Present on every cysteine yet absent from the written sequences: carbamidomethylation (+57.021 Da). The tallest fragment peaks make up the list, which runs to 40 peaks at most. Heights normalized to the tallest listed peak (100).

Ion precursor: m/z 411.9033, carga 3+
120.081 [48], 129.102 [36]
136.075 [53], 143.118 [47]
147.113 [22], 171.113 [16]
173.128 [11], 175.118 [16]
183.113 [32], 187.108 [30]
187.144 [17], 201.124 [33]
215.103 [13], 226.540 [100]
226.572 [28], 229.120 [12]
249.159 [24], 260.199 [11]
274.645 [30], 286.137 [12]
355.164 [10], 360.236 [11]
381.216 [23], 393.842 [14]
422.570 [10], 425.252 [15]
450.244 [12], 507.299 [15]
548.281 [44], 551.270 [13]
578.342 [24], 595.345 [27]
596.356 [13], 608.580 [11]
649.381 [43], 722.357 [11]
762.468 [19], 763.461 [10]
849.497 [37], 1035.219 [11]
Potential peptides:
#1 VADVSLAAFGRK	99%
Formula: C55H92N16O16 | Theoretical neutral mass: 1232.6877 Da | Matched intensity: 34% | Backbone bonds with an ion: 8 of 11
Peak assignments: {"imm. F": 120.081, "a2": 143.118, "y6": 649.381, "y8": 849.497, "y1-H2O": 129.102, "y5": 578.342, "y1": 147.113, "y7": 762.468, "b2": 171.113, "y8²⁺": 425.252, "b3": 286.137, "y3": 360.236}

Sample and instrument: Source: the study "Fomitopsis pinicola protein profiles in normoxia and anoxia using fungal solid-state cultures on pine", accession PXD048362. The sample was obtained from Fomitopsis pinicola. Digestion: trypsin. The instrument used was Orbitrap Exploris 480.